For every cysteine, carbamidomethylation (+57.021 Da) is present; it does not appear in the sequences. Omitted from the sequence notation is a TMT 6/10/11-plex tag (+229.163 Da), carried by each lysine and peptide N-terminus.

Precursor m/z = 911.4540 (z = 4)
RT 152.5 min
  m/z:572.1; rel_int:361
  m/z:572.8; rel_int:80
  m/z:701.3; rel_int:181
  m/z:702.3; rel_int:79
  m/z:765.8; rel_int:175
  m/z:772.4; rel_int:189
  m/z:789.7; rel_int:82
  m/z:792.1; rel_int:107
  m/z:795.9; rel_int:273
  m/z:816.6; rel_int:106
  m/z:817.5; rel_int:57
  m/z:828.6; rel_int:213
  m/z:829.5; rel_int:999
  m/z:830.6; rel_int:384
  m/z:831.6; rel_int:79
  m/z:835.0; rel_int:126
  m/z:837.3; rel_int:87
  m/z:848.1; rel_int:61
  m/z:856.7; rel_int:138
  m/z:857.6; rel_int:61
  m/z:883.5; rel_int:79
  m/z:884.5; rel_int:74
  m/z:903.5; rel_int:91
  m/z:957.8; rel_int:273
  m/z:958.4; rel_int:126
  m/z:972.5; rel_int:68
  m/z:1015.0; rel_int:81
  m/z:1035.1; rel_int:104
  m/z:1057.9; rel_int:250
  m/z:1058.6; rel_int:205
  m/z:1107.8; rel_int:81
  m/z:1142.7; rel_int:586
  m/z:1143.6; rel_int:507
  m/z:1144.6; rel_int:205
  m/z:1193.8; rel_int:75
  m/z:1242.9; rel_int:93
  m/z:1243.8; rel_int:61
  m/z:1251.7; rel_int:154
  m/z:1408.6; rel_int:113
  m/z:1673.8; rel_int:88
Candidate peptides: unassigned
Precursor neutral mass: 3641.787 Da

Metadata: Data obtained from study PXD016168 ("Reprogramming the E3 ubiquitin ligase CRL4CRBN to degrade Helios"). Organism(s): Homo sapiens. Digested with trypsin. Peptides were fragmented with CID and the spectra were recorded on Orbitrap Fusion Lumos. Fragment tolerance: 0.5 m/z.